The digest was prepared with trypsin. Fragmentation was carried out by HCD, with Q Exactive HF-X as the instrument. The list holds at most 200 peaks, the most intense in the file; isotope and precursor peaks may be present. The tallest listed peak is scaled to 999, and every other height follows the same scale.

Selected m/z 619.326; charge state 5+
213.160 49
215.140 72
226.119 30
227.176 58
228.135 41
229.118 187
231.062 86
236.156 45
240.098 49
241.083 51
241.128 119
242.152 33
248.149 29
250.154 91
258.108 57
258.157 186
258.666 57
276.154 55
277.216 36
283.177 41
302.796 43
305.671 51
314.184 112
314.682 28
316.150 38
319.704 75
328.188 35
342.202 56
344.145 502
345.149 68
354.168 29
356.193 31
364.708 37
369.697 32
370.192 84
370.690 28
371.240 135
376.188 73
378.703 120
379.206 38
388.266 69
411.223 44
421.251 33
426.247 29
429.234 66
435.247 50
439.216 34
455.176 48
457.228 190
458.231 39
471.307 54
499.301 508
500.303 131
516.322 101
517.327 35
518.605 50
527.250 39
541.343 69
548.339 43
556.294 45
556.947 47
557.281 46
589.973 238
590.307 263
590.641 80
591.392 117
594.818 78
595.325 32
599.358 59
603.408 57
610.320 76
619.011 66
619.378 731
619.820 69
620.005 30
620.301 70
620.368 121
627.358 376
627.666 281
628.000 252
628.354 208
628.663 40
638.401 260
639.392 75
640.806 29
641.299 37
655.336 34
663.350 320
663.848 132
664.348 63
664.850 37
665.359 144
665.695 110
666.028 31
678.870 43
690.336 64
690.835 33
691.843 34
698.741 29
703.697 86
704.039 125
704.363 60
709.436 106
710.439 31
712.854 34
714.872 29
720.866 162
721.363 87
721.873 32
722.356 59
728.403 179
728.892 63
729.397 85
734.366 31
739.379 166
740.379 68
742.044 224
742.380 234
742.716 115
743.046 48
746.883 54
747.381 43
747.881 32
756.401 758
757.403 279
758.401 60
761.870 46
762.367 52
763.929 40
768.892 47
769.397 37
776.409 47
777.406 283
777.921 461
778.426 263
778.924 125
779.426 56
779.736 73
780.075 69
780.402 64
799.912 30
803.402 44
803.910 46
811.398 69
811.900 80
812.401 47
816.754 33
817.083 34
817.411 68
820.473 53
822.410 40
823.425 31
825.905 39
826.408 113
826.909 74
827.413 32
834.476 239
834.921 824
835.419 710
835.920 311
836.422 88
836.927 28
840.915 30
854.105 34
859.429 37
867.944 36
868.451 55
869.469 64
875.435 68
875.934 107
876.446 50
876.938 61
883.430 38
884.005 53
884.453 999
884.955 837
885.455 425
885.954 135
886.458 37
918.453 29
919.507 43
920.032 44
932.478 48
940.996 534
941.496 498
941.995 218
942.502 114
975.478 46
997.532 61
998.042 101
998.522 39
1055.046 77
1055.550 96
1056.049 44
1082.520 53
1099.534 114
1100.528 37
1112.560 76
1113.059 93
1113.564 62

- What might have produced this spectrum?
  TRLQQELDDLLVDLDHQRQSVSNLEK
Chance of being right: 0.99
Other candidates: none

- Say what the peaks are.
  - y2, 276.154
- y7, 776.409
- y10++, 594.818
- y12++, 720.866
- y13++, 777.406
- y13+++, 518.605
- y14++, 834.921
- y14+++, 556.947
- y15+++, 589.973
- y16++, 940.996
- y16+++, 627.666
- y17++, 997.532
- y17+++, 665.359
- y18++, 1055.046
- y18+++, 703.697
- y19++, 1112.560
- y19+++, 742.044
- y20+++, 779.736
- b2, 258.157
- b3, 371.240
- b4, 499.301
- b4++, 250.154
- b5, 627.358
- b5++, 314.184
- b6, 756.401
- b6++, 378.703
- b7, 869.469
- b7++, 435.247
- b9, 1099.534
- b11++, 663.350
- b15++, 884.453
- y13-NH3++, 768.892
- y14-H2O++, 825.905
- y14-NH3++, 826.408
- y15-H2O++, 875.435
- y16-NH3++, 932.478
- b2-NH3, 241.128
- b5-NH3, 610.320
- b5-NH3++, 305.671
- b6-NH3, 739.379
- b6-H2O++, 369.697
- b6-NH3++, 370.192
- b7-H2O++, 426.247
- b9-NH3, 1082.520
- b12-NH3++, 704.363
- b15-NH3++, 875.934
- a5, 599.358
- a6, 728.403
- int(LV), 213.160
- int(LL), 227.176
- int(NL), 228.135
- int(LD), 229.118
- int(DD), 231.062
- int(QE-H2O), 240.098
- int(QE), 258.108
- int(LVD), 328.188
- int(DLL), 342.202
- int(LDD), 344.145
- int(LDDL), 457.228
- b5++ iso1, 314.682
- int(LDD) iso1, 345.149
- b6-NH3++ iso1, 370.690
- b6++ iso1, 379.206
- int(LDDL) iso1, 458.231
- b4 iso1, 500.303
- y14+++ iso1, 557.281
- y15+++ iso1, 590.307
- y15+++ iso2, 590.641
- y10++ iso1, 595.325
- y16+++ iso1, 628.000
- b11++ iso1, 663.848
- b11++ iso2, 664.348
- b11++ iso3, 664.850
- y17+++ iso1, 665.695
- y17+++ iso2, 666.028
- y12++ iso1, 721.363
- b6-NH3 iso1, 740.379
- y19+++ iso1, 742.380
- y19+++ iso2, 742.716
- y19+++ iso3, 743.046
- b6 iso1, 757.403
- b6 iso2, 758.401
- y13-NH3++ iso1, 769.397
- y20+++ iso1, 780.075
- y14-NH3++ iso1, 826.909
- y14-NH3++ iso2, 827.413
- y14++ iso1, 835.419
- y14++ iso2, 835.920
- y14++ iso3, 836.422
- b15++ iso1, 884.955
- b15++ iso2, 885.455
- b15++ iso3, 885.954
- y16++ iso1, 941.496
- y16++ iso2, 941.995
- y16++ iso3, 942.502
- y17++ iso1, 998.042
- y18++ iso1, 1055.550
- y18++ iso2, 1056.049
- b9 iso1, 1100.528
- y19++ iso1, 1113.059
- y19++ iso2, 1113.564

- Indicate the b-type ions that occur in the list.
  b2, b3, b4, b5, b6, b7, b9, b11 and b15.

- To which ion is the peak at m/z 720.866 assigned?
  At m/z 720.866: y12++, corresponding to the last 12 residues (DHQRQSVSNLEK), charge 2+.

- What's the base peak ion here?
  Peak m/z 884.453 -> b15++: the first 15 residues (TRLQQELDDLLVDLD), charge 2+.